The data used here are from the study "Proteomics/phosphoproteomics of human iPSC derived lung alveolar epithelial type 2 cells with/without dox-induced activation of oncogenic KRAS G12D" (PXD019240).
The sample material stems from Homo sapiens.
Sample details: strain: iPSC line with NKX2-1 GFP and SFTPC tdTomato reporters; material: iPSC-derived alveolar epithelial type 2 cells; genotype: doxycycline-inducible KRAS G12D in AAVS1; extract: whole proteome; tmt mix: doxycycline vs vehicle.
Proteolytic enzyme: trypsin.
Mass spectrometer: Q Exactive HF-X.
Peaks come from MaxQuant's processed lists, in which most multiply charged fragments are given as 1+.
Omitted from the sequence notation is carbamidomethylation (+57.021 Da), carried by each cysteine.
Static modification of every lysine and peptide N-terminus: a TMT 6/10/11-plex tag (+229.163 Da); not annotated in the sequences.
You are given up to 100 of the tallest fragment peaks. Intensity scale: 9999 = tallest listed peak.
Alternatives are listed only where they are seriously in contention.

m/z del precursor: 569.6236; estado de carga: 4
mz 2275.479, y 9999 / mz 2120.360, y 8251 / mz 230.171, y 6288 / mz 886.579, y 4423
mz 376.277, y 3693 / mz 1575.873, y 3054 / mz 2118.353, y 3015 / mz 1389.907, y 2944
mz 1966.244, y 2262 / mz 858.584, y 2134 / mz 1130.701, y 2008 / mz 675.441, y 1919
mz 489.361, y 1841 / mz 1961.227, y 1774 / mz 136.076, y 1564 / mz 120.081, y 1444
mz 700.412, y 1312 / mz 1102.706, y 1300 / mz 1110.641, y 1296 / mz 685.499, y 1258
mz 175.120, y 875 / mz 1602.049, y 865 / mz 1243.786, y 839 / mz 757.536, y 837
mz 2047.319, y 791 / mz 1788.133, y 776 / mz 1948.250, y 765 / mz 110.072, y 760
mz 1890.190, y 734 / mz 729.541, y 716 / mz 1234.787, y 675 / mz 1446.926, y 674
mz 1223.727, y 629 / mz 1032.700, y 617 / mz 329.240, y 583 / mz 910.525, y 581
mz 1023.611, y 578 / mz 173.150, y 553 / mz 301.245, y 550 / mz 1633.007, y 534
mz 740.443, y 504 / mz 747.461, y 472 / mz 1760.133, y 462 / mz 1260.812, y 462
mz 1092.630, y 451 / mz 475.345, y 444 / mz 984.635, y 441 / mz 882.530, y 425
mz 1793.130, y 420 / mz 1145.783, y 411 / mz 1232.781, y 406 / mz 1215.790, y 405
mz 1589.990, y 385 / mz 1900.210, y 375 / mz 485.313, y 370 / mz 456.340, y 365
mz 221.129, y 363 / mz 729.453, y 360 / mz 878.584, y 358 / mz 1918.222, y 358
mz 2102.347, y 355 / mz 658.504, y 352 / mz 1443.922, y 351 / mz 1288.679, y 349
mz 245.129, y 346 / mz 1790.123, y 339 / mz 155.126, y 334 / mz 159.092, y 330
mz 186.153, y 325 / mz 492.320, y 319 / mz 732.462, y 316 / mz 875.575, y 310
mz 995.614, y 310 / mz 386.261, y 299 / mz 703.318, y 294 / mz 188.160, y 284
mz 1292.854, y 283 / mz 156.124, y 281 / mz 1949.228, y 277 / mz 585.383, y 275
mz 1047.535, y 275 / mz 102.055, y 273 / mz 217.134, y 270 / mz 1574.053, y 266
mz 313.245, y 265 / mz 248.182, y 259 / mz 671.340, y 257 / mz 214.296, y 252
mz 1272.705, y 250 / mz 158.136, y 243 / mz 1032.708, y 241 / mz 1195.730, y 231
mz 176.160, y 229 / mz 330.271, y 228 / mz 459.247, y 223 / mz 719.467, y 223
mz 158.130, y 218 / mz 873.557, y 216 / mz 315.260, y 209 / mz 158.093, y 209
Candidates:
1. VKAEPFIKWLK: 99%
Calculated monoisotopic mass: 2274.4639 Da
Error: +0.6 ppm
Share of listed intensity explained: 48%
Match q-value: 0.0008
Precursor neutral mass: 2274.465 Da
Assigned peaks:
ion	m/z
imm(E)	102.055
imm(F)	120.081
imm(W)	159.092
intact tag	230.171
a1	301.245
b1	329.240
y1	376.277
y2	489.361
b5²⁺	492.320
a2	658.504
y3	675.441
a3	729.541
b3	757.536
a4	858.584
b4	886.579
y4	1032.700
a6	1102.706
b6	1130.701
y5	1145.783
a7	1215.790
b7	1243.786
y6	1292.854
y7	1389.907
y9	1589.990
b10	1900.210
p	2275.479